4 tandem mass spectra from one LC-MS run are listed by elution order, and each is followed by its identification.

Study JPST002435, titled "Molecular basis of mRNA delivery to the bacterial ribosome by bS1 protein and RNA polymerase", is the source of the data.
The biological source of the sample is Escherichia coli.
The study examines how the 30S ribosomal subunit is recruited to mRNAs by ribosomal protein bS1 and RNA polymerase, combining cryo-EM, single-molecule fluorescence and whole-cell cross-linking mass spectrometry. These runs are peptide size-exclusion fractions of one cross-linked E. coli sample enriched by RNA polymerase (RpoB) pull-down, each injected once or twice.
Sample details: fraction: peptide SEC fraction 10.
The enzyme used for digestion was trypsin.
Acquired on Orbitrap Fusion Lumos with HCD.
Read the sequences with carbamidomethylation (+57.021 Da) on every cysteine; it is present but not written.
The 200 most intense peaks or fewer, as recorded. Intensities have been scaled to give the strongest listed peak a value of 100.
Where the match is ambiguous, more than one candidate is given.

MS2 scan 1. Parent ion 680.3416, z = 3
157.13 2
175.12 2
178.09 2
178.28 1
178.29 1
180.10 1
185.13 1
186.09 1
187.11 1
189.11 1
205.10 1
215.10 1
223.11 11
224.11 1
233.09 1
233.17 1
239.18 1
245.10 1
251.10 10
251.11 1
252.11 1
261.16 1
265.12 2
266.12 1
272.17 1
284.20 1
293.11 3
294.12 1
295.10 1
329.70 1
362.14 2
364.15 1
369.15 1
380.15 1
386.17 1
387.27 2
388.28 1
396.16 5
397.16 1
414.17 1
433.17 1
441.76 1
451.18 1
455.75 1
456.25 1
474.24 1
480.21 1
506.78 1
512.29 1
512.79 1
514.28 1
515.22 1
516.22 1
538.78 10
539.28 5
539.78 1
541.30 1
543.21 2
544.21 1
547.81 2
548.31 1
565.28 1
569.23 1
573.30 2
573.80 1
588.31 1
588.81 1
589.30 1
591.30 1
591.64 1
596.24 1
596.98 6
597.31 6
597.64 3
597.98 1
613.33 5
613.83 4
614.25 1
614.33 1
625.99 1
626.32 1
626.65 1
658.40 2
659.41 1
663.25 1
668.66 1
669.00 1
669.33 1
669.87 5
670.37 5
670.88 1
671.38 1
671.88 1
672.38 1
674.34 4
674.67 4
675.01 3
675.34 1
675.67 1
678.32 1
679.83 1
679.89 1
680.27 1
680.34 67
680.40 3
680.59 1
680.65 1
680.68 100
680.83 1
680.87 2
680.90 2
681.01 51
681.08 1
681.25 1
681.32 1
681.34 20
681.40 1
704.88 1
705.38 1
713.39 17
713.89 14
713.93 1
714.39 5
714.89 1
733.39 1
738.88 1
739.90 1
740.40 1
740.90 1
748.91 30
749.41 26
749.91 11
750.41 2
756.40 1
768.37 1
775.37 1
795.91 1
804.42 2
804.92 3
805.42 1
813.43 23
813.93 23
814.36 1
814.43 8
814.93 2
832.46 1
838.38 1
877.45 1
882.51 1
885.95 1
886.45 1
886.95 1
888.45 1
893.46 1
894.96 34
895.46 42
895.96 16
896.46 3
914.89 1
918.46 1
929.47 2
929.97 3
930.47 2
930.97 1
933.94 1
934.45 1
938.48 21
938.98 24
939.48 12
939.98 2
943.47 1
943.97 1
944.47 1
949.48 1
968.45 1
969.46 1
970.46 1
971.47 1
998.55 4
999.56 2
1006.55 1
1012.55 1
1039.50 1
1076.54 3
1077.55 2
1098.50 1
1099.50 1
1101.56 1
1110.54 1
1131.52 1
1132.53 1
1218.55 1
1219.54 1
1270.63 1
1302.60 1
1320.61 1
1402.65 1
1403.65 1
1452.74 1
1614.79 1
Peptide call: YSYEASLMALHDRDVIR - 99%
Peak assignments: 157.13 (internal AL-28) | 175.12 (y(1)) | 185.13 (internal AL) | 187.11 (internal DV-28) | 215.10 (internal DV) | 223.11 (a(2)) | 224.11 (a(2)+i) | 233.09 (b(2)-18) | 251.10 (b(2)) | 252.11 (b(2)+i) | 265.12 (internal YE-28) | 266.12 (internal YE-28+i) | 293.11 (internal YE) | 294.12 (internal YE+i) | 329.70 (y(5)^2) | 362.14 (internal SYE-18) | 364.15 (internal YEA) | 380.15 (internal SYE) | 386.17 (a(3)) | 387.27 (y(3)) | 388.28 (y(3)+i) | 396.16 (b(3)-18) | 397.16 (b(3)-18+i) | 414.17 (b(3)) | 451.18 (internal SYEA) | 455.75 (y(7)^2) | 456.25 (y(7)^2+i) | 512.29 (y(8)^2) | 512.79 (y(8)^2+i) | 515.22 (a(4)) | 516.22 (a(4)+i) | 543.21 (b(4)) | 544.21 (b(4)+i) | 547.81 (y(9)^2) | 548.31 (y(9)^2+i) | 596.24 (b(5)-18) | 596.98 (y(15)^3) | 597.31 (y(15)^3+i) | 597.64 (y(15)^3+2i) | 597.98 (y(15)^3+3i) | 613.33 (y(10)^2) | 613.83 (y(10)^2+i) | 614.25 (b(5)) | 614.33 (y(10)^2+2i) | 625.99 (y(16)^3) | 626.32 (y(16)^3+i) | 626.65 (y(16)^3+2i) | 658.40 (y(5)) | 659.41 (y(5)+i) | 669.87 (y(11)^2) | 670.37 (y(11)^2+i) | 670.88 (y(11)^2+2i) | 671.38 (y(11)^2+3i) | 674.34 (prec-18^3) | 674.67 (prec-18^3+i) | 675.01 (prec-18^3+2i) | 675.34 (prec-18^3+3i) | 680.34 (prec^3) | 704.88 (y(12)-17^2) | 705.38 (y(12)-17^2+i) | 713.39 (y(12)^2) | 713.89 (y(12)^2+i) | 714.39 (y(12)^2+2i) | 714.89 (y(12)^2+3i) | 739.90 (y(13)-18^2) | 740.40 (y(13)-17^2) | 740.90 (y(13)-17^2+i) | 748.91 (y(13)^2) | 749.41 (y(13)^2+i) | 749.91 (y(13)^2+2i) | 750.41 (y(13)^2+3i) | 756.40 (y(6)-17) | 804.42 (y(14)-18^2) | 804.92 (y(14)-17^2) | 805.42 (y(14)-17^2+i) | 813.43 (y(14)^2) | 813.93 (y(14)^2+i) | 814.36 (b(7)) | 814.43 (y(14)^2+2i) | 814.93 (y(14)^2+3i) | 885.95 (y(15)-18^2) | 886.45 (y(15)-17^2) | 886.95 (y(15)-17^2+i) | 893.46 (y(7)-17) | 894.96 (y(15)^2) | 895.46 (y(15)^2+i) | 895.96 (y(15)^2+2i) | 896.46 (y(15)^2+3i) | 929.47 (y(16)-18^2) | 929.97 (y(16)-17^2) | 930.47 (y(16)-17^2+i) | 930.97 (y(16)-17^2+2i) | 938.48 (y(16)^2) | 938.98 (y(16)^2+i) | 939.48 (y(16)^2+2i) | 939.98 (y(16)^2+3i) | 1006.55 (y(8)-17)

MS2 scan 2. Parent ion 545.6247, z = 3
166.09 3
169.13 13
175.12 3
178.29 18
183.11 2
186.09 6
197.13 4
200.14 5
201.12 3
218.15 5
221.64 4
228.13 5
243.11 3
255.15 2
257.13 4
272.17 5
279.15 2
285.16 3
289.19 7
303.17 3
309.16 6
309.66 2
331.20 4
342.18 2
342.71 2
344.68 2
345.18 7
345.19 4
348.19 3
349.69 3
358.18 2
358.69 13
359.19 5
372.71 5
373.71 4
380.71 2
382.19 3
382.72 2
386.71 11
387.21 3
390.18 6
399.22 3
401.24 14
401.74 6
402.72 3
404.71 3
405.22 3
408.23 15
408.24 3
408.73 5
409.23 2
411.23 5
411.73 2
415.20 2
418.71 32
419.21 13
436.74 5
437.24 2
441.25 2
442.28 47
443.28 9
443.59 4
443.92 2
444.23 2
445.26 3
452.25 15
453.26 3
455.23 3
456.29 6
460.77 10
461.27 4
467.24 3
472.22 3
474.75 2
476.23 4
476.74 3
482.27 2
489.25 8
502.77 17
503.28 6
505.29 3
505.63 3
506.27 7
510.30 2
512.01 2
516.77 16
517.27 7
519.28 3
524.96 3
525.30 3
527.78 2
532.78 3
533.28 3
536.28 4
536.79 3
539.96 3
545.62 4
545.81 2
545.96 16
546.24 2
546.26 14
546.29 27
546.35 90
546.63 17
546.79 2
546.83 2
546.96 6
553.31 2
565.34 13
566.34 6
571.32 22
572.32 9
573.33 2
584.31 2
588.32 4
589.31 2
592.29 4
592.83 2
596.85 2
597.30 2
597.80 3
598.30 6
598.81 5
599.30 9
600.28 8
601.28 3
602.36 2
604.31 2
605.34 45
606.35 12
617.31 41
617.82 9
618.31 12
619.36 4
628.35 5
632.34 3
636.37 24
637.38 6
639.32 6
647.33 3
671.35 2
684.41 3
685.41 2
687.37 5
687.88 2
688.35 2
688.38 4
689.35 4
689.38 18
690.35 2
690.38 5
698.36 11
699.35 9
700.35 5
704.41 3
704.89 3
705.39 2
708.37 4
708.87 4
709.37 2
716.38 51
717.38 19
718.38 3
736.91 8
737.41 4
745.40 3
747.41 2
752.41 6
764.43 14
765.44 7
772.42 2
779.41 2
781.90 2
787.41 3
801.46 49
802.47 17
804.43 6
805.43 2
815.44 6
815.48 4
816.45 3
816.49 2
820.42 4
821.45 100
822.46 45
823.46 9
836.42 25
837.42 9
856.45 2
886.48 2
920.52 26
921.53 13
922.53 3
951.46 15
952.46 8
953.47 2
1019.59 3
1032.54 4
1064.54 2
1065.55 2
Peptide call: FNKLEFGDIEGLPR - 99%
Peak assignments: 175.12 (y(1)) | 221.64 (y(4)^2) | 255.15 (y(2)-17) | 272.17 (y(2)) | 342.71 (y(6)^2) | 442.28 (y(4)) | 443.28 (y(4)+i) | 476.23 (b(8)^2) | 476.74 (b(8)^2+i) | 532.78 (b(9)^2) | 533.28 (b(9)^2+i) | 545.62 (prec^3) | 553.31 (y(5)-18) | 571.32 (y(5)) | 572.32 (y(5)+i) | 573.33 (y(5)+2i) | 597.30 (b(10)^2) | 632.34 (b(5)) | 684.41 (y(6)) | 685.41 (y(6)+i) | 687.37 (y(12)^2) | 687.88 (y(12)^2+i) | 779.41 (b(6)) | 856.45 (y(8)) | 951.46 (b(8)) | 952.46 (b(8)+i) | 953.47 (b(8)+2i) | 1064.54 (b(9)) | 1065.55 (b(9)+i)
Probable co-eluting peptide: QVFGGQVVGQALYAAK (3+, m/z 545.97): 218.15 (y(2)) | 228.13 (b(2)) | 289.19 (y(3)) | 452.25 (y(4)) | 489.25 (b(5)) | 565.34 (y(5)) | 617.31 (b(6)) | 636.37 (y(6)) | 716.38 (b(7)) | 764.43 (y(7)) | 815.44 (b(8)) | 821.45 (y(8)) | 920.52 (y(9)) | 1019.59 (y(10))

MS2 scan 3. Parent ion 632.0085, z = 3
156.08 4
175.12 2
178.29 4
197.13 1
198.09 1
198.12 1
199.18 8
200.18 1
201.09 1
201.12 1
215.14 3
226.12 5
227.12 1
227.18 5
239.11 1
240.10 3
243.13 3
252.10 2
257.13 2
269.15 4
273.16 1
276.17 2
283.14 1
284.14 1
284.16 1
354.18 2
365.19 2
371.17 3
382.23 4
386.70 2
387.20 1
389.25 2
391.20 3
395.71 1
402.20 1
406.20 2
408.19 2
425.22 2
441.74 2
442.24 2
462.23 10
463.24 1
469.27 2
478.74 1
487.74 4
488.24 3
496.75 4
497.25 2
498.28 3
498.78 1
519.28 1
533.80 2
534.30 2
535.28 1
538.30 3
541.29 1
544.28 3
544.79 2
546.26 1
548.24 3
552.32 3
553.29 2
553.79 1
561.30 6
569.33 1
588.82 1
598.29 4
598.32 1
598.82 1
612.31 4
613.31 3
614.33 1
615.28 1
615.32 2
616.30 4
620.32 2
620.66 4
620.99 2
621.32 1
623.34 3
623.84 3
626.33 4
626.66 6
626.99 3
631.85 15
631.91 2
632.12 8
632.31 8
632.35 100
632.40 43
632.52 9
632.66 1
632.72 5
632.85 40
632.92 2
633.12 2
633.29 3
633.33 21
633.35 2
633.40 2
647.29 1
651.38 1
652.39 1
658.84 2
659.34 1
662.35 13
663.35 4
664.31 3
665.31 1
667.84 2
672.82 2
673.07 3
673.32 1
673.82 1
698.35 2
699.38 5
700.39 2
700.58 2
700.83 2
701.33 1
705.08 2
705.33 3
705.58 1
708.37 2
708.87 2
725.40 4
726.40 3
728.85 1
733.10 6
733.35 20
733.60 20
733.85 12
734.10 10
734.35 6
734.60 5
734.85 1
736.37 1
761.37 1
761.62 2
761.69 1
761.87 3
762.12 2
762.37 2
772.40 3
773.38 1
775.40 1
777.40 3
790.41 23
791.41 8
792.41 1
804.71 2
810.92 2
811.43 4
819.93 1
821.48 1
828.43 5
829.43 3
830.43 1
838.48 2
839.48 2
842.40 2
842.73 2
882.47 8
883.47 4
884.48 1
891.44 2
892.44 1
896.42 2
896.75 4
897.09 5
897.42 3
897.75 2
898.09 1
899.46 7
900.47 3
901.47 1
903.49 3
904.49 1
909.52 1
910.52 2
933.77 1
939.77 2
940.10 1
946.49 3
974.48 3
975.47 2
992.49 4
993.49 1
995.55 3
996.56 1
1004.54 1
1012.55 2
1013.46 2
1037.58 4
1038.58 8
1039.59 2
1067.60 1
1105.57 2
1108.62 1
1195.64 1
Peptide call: VTRPEDLALAEFYLTR - 99%
Peak assignments: 175.12 (y(1)) | 201.12 (b(2)) | 276.17 (y(2)) | 389.25 (y(3)) | 441.74 (b(8)^2) | 442.24 (b(8)^2+i) | 498.28 (b(9)^2) | 498.78 (b(9)^2+i) | 533.80 (b(10)^2) | 534.30 (y(4)-18) | 552.32 (y(4)) | 598.32 (b(11)^2) | 598.82 (b(11)^2+i) | 698.35 (b(6)) | 699.38 (y(5)) | 700.39 (y(5)+i) | 811.43 (b(7)) | 828.43 (y(6)) | 829.43 (y(6)+i) | 830.43 (y(6)+2i) | 882.47 (b(8)) | 883.47 (b(8)+i) | 884.48 (b(8)+2i) | 899.46 (y(7)) | 900.47 (y(7)+i) | 901.47 (y(7)+2i) | 995.55 (b(9)) | 996.56 (b(9)+i) | 1012.55 (y(8)) | 1195.64 (b(11))
Probable co-eluting peptide: QQPYFLNTLQTVASER (3+, m/z 632.33): 257.13 (b(2)) | 354.18 (b(3)) | 391.20 (y(3)) | 462.23 (y(4)) | 561.30 (y(5)) | 662.35 (y(6)) | 664.31 (b(5)) | 777.40 (b(6)) | 790.41 (y(7)) | 891.44 (b(7)) | 903.49 (y(8)) | 992.49 (b(8)) | 1004.54 (y(9)) | 1105.57 (b(9))

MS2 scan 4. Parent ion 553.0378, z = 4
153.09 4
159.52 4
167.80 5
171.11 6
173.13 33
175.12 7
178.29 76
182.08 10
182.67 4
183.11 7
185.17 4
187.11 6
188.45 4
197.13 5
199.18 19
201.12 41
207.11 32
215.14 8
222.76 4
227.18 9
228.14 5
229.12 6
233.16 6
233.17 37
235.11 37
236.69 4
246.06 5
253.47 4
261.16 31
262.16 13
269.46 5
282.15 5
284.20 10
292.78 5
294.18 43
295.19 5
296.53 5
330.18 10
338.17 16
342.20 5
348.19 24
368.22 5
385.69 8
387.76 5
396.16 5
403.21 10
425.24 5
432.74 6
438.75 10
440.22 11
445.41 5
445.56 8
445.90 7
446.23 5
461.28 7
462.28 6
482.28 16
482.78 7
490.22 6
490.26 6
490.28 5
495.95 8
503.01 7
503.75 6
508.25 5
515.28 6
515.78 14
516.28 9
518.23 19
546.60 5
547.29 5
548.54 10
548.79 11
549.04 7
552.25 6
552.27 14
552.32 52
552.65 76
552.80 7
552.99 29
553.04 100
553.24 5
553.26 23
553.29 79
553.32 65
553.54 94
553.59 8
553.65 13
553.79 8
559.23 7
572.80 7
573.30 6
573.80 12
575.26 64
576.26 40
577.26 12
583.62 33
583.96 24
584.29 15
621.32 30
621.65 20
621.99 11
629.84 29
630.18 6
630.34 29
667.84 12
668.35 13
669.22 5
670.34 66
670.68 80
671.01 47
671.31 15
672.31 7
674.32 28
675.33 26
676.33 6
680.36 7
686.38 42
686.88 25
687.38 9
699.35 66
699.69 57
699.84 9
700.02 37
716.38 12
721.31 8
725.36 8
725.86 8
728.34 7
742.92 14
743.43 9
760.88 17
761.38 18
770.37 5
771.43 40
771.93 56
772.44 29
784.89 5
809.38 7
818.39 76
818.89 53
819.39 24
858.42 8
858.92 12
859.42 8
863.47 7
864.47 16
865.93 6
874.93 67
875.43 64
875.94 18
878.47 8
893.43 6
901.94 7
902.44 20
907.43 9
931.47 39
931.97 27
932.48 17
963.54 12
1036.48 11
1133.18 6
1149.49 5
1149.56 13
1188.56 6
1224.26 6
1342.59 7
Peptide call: ISFLIDADGKIEHVFDDFK - 99%
Peak assignments: 173.13 (a(2)) | 183.11 (b(2)-18) | 201.12 (b(2)) | 294.18 (y(2)) | 295.19 (y(2)+i) | 330.18 (b(3)-18) | 342.20 (internal LID) | 348.19 (b(3)) | 385.69 (y(6)^2) | 445.56 (y(11)^3) | 445.90 (y(11)^3+i) | 446.23 (y(11)^3+2i) | 461.28 (b(4)) | 503.01 (y(17)^4) | 548.54 (prec-18^4) | 548.79 (prec-18^4+i) | 549.04 (prec-18^4+2i) | 553.04 (prec^4) | 553.29 (prec^4+i) | 553.54 (prec^4+2i) | 553.79 (prec^4+3i) | 583.62 (y(15)^3) | 583.96 (y(15)^3+i) | 584.29 (y(15)^3+2i) | 621.32 (y(16)^3) | 621.65 (y(16)^3+i) | 621.99 (y(16)^3+2i) | 667.84 (y(11)^2) | 668.35 (y(11)^2+i) | 670.34 (y(17)^3) | 670.68 (y(17)^3+i) | 671.01 (y(17)^3+2i) | 671.31 (y(5)) | 672.31 (y(5)+i) | 699.35 (y(18)^3) | 699.69 (y(18)^3+i) | 700.02 (y(18)^3+2i) | 725.36 (y(12)^2) | 725.86 (y(12)^2+i) | 760.88 (y(13)^2) | 761.38 (y(13)^2+i) | 770.37 (y(6)) | 809.38 (y(14)-18^2) | 818.39 (y(14)^2) | 818.89 (y(14)^2+i) | 819.39 (y(14)^2+2i) | 865.93 (y(15)-18^2) | 874.93 (y(15)^2) | 875.43 (y(15)^2+i) | 875.94 (y(15)^2+2i) | 907.43 (y(7)) | 931.47 (y(16)^2) | 931.97 (y(16)^2+i) | 932.48 (y(16)^2+2i) | 1036.48 (y(8)) | 1149.56 (y(9))
Probable co-eluting peptide: IFSFTALTVVGDGNGR (3+, m/z 551.96): 175.12 (y(1)) | 261.16 (b(2)) | 403.21 (y(4)) | 518.23 (y(5)) | 575.26 (y(6)) | 674.32 (y(7))